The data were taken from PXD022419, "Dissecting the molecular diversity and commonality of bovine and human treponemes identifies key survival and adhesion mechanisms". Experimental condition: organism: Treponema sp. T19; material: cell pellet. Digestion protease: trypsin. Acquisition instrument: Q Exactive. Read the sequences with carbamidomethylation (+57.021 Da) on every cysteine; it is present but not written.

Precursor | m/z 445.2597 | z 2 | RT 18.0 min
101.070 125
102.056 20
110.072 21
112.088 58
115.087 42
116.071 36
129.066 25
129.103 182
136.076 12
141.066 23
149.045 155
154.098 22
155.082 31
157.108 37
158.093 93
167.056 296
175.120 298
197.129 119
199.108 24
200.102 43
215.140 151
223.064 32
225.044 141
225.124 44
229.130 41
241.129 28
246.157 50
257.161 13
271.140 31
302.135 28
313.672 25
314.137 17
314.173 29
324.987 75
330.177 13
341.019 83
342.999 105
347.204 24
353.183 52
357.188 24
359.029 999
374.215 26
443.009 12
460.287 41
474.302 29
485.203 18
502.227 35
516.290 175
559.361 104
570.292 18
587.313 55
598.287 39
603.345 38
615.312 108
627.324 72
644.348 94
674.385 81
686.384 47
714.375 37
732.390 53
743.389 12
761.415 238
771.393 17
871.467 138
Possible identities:
1) KSDVLTAR, 99%
Error: +2.2 ppm | Intensity explained: 23% | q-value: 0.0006 | From protein: Uncharacterized protein (HMPREF9195_00429, A0AA87NTM1) | Position in protein: 88-95
Labelled peaks:
101.070 125 unknown
102.056 20 unknown
110.072 21 unknown
112.088 58 imm R-17
115.087 42 unknown
116.071 36 unknown
129.066 25 unknown
129.103 182 unknown
136.076 12 unknown
141.066 23 unknown
149.045 155 unknown
154.098 22 unknown
155.082 31 unknown
157.108 37 y1-18
158.093 93 y1-17
167.056 296 unknown
175.120 298 y1
197.129 119 unknown
199.108 24 b2-17
200.102 43 unknown
215.140 151 unknown
223.064 32 unknown
225.044 141 unknown
225.124 44 unknown
229.130 41 y2-17
241.129 28 unknown
246.157 50 y2
257.161 13 unknown
271.140 31 unknown
302.135 28 internal SDV
313.672 25 unknown
314.137 17 b3-17
314.173 29 b6-17^2+
324.987 75 unknown
330.177 13 y3-17
341.019 83 unknown
342.999 105 unknown
347.204 24 y3
353.183 52 unknown
357.188 24 unknown
359.029 999 unknown
374.215 26 unknown
443.009 12 unknown
460.287 41 y4
474.302 29 unknown
485.203 18 unknown
502.227 35 unknown
516.290 175 unknown
559.361 104 y5
570.292 18 unknown
587.313 55 unknown
598.287 39 unknown
603.345 38 unknown
615.312 108 unknown
627.324 72 unknown
644.348 94 unknown
674.385 81 y6
686.384 47 unknown
714.375 37 unknown
732.390 53 unknown
743.389 12 unknown
761.415 238 y7
771.393 17 unknown
871.467 138 unknown
Another precursor seems to contribute: REESLVR, charge 2, m/z 444.75; its peaks: y4 474.302, b4 502.227, y5 603.345, b5 615.312, b6 714.375, y6 732.390